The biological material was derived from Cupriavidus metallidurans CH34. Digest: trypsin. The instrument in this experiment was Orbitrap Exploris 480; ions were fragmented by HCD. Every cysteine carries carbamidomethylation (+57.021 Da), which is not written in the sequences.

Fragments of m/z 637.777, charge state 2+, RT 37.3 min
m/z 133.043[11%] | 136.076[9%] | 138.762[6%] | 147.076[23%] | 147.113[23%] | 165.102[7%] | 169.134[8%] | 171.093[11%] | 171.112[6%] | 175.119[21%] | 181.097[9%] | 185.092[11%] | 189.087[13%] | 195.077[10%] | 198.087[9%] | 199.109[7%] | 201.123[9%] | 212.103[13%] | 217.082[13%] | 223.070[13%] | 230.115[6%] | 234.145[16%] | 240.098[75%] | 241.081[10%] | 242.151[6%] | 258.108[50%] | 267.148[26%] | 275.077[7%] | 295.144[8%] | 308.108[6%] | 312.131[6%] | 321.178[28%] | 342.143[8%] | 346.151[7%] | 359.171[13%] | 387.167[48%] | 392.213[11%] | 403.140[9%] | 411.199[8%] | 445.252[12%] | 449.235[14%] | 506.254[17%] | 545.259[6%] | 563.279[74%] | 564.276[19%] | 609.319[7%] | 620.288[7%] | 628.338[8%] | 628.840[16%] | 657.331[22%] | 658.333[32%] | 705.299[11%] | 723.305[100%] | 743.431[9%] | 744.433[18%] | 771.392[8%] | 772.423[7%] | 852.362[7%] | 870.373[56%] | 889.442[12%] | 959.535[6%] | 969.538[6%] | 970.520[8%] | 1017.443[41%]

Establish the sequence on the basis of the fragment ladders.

Precursor record: m/z 637.777 | charge 2+ | neutral mass 1273.539 Da.

y-ion ladder, read starting at the C-terminus, from H2O plus a proton (19.018):
y1 147.113: +128.095 = K
y2 234.145: +87.032 = S
y3 321.178: +87.033 = S
y4 392.213: +71.035 = A
y5 449.235: +57.022 = G
y6 506.254: +57.019 = G
y7 563.279: +57.025 = G
y8 723.305: +160.026 = C(+57.02)
y9 870.373: +147.068 = F
y10 1017.443: +147.070 = F
How far from the last y ion to MH+? 257.10 = perhaps A + W, or E + Q (order unknown)

Together the steps give (257.10 Da)FFCGGGASSK, with each open stretch written as its mass.

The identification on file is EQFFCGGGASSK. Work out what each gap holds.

- EQ: calculated 257.101, observed 257.10
Its calculated mass is 1273.540 Da, and the precursor gives 1273.539.

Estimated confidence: confident
Explained peaks: {"133.043": "immonium C(cam)", "147.113": "y1", "230.115": "a2", "234.145": "y2", "240.098": "b2-H2O", "241.081": "b2-NH3", "258.108": "b2", "267.148": "internal FF-CO", "295.144": "internal FF", "308.108": "internal FC", "321.178": "y3", "387.167": "b3-H2O", "392.213": "y4", "449.235": "y5", "506.254": "y6", "545.259": "y7-H2O", "563.279": "y7", "705.299": "y8-H2O", "723.305": "y8", "852.362": "y9-H2O", "870.373": "y9", "1017.443": "y10"}